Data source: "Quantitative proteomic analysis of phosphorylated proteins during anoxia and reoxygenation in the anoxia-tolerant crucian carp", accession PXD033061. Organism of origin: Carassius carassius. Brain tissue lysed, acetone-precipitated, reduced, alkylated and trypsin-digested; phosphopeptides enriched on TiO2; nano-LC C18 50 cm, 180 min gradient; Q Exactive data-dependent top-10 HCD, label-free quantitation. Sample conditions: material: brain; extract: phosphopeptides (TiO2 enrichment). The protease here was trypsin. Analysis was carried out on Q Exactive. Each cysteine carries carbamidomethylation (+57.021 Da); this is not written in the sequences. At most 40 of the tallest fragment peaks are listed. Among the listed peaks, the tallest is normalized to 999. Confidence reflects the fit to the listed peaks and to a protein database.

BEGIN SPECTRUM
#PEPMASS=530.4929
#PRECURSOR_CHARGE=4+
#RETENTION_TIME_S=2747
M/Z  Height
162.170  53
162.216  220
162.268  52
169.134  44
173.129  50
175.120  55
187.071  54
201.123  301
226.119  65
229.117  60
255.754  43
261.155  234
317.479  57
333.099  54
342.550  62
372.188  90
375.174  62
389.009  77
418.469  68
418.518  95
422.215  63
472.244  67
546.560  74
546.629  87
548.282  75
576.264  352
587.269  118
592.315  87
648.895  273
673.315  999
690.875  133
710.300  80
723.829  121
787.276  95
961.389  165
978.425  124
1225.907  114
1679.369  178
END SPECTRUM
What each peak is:
* 673.315 = y6
* 576.264 = y5
* 201.123 = a2
* 261.155 = y2
* 961.389 = b8
* 978.425 = b17-NH3++
* 723.829 = b12++
* 587.269 = b5
* 372.188 = y3-H2O
* 472.244 = b4
* 229.117 = b2
* 187.071 = GE internal
Possible sequences: {"DLKDDMQDKVEEPGEENK": 0.90}
PTMs: none | Chemical formula: C86H139N23O37S | Matched intensity: 54% | From protein: Neurofilament medium polypeptide isoform X1 (LOC113057172, A0A6P6L9L5) | Residues: 534-551